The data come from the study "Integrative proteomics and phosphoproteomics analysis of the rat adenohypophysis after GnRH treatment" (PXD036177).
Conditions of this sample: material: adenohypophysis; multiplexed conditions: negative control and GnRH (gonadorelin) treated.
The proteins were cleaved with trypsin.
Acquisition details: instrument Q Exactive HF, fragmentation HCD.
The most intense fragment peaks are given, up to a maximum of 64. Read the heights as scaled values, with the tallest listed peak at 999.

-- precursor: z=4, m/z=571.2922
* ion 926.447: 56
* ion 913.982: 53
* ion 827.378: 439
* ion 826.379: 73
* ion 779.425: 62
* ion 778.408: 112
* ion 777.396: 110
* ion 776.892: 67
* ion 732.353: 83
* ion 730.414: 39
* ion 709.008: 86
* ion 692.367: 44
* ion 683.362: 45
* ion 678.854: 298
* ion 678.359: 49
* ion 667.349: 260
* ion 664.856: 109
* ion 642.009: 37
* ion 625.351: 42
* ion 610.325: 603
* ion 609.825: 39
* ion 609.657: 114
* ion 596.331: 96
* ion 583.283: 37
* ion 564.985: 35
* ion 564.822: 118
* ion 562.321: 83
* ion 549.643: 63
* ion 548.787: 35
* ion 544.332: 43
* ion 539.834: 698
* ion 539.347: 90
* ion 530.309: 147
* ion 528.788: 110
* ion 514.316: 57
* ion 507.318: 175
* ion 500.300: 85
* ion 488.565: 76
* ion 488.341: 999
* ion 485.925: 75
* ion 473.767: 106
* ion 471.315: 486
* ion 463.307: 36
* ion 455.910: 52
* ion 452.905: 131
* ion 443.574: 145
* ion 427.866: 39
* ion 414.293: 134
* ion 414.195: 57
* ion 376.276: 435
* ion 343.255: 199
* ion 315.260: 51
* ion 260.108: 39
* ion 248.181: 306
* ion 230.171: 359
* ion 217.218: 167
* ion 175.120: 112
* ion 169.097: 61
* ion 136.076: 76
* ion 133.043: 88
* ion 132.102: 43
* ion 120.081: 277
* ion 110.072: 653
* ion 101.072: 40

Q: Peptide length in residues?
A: It has 12 residues.

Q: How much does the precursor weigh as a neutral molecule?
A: In daltons, 2281.140, from (m/z − 1.00728) × 4.

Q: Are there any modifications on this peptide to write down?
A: Yes, the following: a TMT 6/10/11-plex tag on the N-terminus, a TMT 6/10/11-plex tag on K3, carbamidomethylation on C6, carbamidomethylation on C9, carbamidomethylation on C10 and a TMT 6/10/11-plex tag on K12.

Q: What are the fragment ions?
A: y1 +K[+229.1629] (376.276), y2 +M (507.318), y3 +C[+57.0215] (667.349), y4 +C[+57.0215] (827.378), y4++ (414.195), y5 +V (926.447), b4++ (473.767), b5++ +L (530.309), b6++ +C[+57.0215] (610.325), b7++ +H (678.854), b7+++ (452.905), b8+++ +V (485.925), Imm-H (110.072), Imm-C(cam) (133.043), intact tag (230.171)

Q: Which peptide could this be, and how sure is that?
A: [+229.1629]-DDK[+229.1629]ELC[+57.0215]HVC[+57.0215]C[+57.0215]MK[+229.1629], probability 0.99

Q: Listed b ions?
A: b4, b5, b6, b7 and b8.